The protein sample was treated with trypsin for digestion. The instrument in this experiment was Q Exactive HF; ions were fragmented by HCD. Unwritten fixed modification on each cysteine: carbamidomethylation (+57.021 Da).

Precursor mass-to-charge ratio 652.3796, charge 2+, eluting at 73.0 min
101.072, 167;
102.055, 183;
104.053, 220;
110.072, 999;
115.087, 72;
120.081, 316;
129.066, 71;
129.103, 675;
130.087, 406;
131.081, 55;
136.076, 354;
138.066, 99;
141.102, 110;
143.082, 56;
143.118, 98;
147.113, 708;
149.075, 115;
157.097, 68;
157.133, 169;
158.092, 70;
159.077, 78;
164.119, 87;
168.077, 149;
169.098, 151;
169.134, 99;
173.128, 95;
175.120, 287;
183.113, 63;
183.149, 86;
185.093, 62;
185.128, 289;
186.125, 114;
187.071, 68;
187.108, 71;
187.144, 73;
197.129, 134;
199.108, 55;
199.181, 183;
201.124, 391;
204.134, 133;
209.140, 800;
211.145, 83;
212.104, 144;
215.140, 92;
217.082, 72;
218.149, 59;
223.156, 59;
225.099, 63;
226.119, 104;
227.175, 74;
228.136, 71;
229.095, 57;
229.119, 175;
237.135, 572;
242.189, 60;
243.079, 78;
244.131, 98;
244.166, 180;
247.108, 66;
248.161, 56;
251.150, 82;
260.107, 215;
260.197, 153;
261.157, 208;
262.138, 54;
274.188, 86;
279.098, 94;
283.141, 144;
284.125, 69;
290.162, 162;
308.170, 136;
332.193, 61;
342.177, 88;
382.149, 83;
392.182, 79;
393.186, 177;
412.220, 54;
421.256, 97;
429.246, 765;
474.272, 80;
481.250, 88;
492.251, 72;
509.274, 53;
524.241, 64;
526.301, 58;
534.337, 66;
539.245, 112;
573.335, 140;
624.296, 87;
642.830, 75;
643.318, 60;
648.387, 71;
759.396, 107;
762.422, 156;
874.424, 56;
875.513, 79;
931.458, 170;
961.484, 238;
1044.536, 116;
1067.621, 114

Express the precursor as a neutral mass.
1302.745 Da, calculated as (m/z − 1.00728) × 2.

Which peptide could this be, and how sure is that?
HVALLNNIPANK [confident, 99%]

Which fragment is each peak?
110.072: immonium H; 209.140: a2; 429.246: y4; 147.113: y1; 129.103: y1-H2O; 237.135: b2; 130.087: y1-NH3; 261.157: y2; 290.162: b3-H2O; 762.422: b7; 283.141: internal PAN; 308.170: b3; 1067.621: y10; 244.131: y2-NH3; 421.256: b4; 342.177: internal LNN; 875.513: b8; 648.387: b6; 534.337: b5; 332.193: y3; 412.220: y4-NH3

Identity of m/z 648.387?
The ion observed at m/z 648.387 is b6. It represents the first 6 residues (HVALLN), charge 1+.

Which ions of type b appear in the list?
b2, b3, b4, b5, b6, b7 and b8.

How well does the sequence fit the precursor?
A theoretical m/z of 652.3777 puts the error at +2.9 ppm.